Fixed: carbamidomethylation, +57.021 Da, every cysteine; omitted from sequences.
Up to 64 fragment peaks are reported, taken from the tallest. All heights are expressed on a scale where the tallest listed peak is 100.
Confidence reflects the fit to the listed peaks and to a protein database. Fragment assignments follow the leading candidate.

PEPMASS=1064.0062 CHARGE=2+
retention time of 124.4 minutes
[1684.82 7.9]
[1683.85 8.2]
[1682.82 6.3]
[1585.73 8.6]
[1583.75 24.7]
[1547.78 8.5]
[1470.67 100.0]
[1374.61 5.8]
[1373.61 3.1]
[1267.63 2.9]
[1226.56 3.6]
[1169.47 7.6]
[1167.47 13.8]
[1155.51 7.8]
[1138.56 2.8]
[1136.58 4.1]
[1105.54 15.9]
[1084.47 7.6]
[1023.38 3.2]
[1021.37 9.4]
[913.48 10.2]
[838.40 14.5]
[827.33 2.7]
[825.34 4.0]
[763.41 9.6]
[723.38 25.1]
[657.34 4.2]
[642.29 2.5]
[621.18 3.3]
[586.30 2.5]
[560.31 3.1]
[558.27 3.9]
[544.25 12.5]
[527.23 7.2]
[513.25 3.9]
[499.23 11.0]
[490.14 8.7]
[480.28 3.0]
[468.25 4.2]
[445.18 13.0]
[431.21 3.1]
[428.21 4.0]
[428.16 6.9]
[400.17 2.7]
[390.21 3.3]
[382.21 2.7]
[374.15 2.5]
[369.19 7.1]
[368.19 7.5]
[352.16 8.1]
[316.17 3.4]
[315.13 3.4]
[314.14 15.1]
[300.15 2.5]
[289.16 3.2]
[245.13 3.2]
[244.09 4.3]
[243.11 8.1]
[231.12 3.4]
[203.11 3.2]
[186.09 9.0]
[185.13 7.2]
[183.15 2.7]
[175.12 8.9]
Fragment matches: y1 +R (175.12) | y3 +GG (289.16) | y4 +T (390.21) | y6 +GI (560.31) | y7 +Y (723.38) | y8 +D (838.40) | y10 +MD (1084.47) | y11 +A (1155.51) | y13 +FA (1373.61) | y14 +P (1470.67) | y15 +L (1583.75) | y16 +V (1682.82) | b3 +AGG (186.09) | b4 +Q (314.14) | b5 +M (445.18) | b6 +V (544.25) | b7 +L (657.34) | b5-NH3 (428.16) | b6-NH3 (527.23) | MV internal (231.12) | GGQ internal (243.11) | PF internal (245.13) | PFA internal (316.17) | GGQM internal (374.15)
Likeliest peptide: AGGQMVLPFAAMDDYGITGGR (99%)
Modifications: none | Elemental formula: C92H143N25O29S2 | Precursor mass error: +2.5 ppm | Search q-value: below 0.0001 | Precursor neutral mass: 2125.998 Da

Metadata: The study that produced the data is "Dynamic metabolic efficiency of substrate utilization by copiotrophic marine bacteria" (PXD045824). Species in the dataset: Alteromonas macleodii and Ruegeria pomeroyi DSS-3. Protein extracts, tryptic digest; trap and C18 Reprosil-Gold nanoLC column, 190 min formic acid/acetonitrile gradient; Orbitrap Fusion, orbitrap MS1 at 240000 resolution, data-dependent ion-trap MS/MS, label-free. The protease here was trypsin. For these measurements the instrument was Orbitrap Fusion.